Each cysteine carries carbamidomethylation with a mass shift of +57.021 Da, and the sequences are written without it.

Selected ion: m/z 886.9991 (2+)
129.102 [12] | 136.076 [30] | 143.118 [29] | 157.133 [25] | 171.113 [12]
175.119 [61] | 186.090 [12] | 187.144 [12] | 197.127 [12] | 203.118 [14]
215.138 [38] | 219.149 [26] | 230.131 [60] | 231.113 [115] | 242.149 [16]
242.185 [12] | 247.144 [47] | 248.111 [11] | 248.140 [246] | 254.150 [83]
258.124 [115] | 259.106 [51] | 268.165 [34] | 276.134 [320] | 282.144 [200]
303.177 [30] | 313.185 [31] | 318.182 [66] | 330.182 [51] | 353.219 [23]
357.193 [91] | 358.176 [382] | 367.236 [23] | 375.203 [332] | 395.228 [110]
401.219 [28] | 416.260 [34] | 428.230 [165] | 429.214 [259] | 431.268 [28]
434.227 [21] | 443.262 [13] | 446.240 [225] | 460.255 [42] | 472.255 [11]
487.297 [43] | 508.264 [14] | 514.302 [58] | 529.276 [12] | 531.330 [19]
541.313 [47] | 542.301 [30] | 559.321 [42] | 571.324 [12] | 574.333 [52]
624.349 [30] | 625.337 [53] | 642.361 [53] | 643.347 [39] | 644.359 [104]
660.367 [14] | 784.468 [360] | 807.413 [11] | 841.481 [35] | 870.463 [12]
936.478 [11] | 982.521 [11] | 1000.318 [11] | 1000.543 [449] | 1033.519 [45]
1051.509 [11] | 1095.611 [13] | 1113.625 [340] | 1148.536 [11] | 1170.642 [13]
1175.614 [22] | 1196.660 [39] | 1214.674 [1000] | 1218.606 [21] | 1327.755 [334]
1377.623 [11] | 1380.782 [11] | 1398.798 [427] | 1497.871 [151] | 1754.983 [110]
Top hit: QFVAITLDTPLSALQR
Assignment confidence: 99%
Also possible: none
Mods: none
Monoisotopic mass: 1771.9832 Da
Mass error: +0.2 ppm
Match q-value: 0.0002
Protein match: Cystathionine beta-synthase (BJF96_g3235, A0A444RSI8)
Position in protein: 476-491
Species: Verticillium dahliae
Ion assignments:
internal VA-CO	143.118
internal VA	171.113
y1	175.119
internal IT-CO	187.144
internal IT-H2O	197.127
internal IT	215.138
internal FV-CO	219.149
internal LQ	242.149
internal FV	247.144
a2	248.140
b2-H2O	258.124
b2-NH3	259.106
b2	276.134
y2	303.177
internal ALQ	313.185
internal FVA	318.182
b3-H2O	357.193
b3-NH3	358.176
b3	375.203
y3	416.260
b4-H2O	428.230
b4-NH3	429.214
internal FVAI	431.268
y8²⁺	443.262
b4	446.240
y4	487.297
a5	531.330
b5-H2O	541.313
b5-NH3	542.301
b5	559.321
y5	574.333
b6-H2O	642.361
b6-NH3	643.347
b6	660.367
y7	784.468
b8-H2O	870.463
y9-H2O	982.521
y9	1000.543
y10-H2O	1095.611
y10	1113.625
y11-H2O	1196.660
y11	1214.674
y12	1327.755
y13-H2O	1380.782
y13	1398.798
y14	1497.871

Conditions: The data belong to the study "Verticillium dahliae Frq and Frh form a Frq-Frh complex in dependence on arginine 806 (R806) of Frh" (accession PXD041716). The sample under study is from Verticillium dahliae JR2. Sample details: strain: JR2; material: mycelium; medium: simulated xylem medium; time: 2 days; extract: GFP pull-down eluate. Proteolytic enzyme: trypsin. Run on Q Exactive HF. Fragments with a clear isotope pattern were recalculated as singly charged ions.